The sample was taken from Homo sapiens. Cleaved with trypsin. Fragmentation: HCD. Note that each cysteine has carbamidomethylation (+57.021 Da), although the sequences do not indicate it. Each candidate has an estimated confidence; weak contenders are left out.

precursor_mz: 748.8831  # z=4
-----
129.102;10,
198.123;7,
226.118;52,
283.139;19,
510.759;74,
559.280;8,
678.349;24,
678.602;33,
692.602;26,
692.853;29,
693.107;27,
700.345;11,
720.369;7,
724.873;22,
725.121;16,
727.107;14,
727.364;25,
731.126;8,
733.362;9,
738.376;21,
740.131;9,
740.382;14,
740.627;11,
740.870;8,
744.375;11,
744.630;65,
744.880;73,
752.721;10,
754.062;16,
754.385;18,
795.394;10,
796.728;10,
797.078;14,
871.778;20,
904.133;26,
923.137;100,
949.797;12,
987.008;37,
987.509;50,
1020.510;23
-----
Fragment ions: [(129.102, "y1-H2O"), (198.123, "a2"), (226.118, "b2"), (283.139, "b3"), (510.759, "y10 2+"), (559.280, "b11 2+"), (678.349, "y27 4+"), (678.602, "y27 4+ M+1"), (692.602, "y28 4+"), (692.853, "y28 4+ M+1"), (693.107, "y28 4+ M+2"), (700.345, "b14 2+"), (720.369, "y7-H2O"), (733.362, "b7"), (738.376, "y7"), (740.382, "y15-NH3 2+"), (744.375, "parent-H2O 4+"), (744.630, "parent-NH3 4+"), (744.880, "parent-NH3 4+ M+1"), (754.062, "y23 3+"), (795.394, "y8"), (871.778, "y26 3+"), (904.133, "y27 3+"), (923.137, "y28 3+"), (987.008, "b20 2+"), (987.509, "b20 2+ M+1"), (1020.510, "y10")]
Assignment: PQGPPQQGGNRPQGPPPPGKPQGPPPQGDK
Match confidence: 90%
Elemental formula: C130H202N42O40
Matched intensity: 82%
Cleavages seen: 9 of 29
From protein: Basic salivary proline-rich protein 1 (PRB1, P04280)
Residues: 240-269
Organism: Homo sapiens
Measured neutral mass: 2991.503 Da
Residues the ladder does not order: P1-Q2, P5-Q7, G8-R11, P12-G14, P15-K20, P21-Q22, P24-K30